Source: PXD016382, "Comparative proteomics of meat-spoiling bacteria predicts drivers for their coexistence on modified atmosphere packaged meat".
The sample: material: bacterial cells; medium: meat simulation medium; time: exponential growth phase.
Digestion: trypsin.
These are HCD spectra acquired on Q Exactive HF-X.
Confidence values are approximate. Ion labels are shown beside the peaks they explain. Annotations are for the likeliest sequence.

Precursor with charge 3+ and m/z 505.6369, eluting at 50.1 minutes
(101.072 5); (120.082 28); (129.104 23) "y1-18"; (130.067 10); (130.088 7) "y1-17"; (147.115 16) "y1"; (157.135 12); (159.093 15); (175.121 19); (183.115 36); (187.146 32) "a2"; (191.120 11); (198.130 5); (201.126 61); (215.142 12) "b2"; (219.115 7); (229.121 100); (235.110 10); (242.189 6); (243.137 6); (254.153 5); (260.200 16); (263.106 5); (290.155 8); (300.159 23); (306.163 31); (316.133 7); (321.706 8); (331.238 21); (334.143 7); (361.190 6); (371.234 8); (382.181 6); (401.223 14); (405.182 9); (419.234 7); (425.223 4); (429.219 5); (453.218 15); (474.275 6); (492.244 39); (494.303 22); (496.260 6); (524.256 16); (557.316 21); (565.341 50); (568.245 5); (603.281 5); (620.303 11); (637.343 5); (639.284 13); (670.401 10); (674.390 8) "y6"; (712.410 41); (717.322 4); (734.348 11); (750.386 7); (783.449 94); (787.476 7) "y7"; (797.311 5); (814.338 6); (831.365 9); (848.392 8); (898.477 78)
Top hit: TLLETAVIAVDNKK
How sure: very likely
Calculated mass: 1513.8716 Da
Error: +11.4 ppm
Intensity explained: 9%
Cleavages seen: 4 of 13
Protein match: Ribosomal silencing factor RsfS (rsfS, A0AB35FXC9)
Location: 9-22
Taxon: Leuconostoc gelidum
Residues whose order the peaks leave open: T1-L2, L3-V7, A9-K13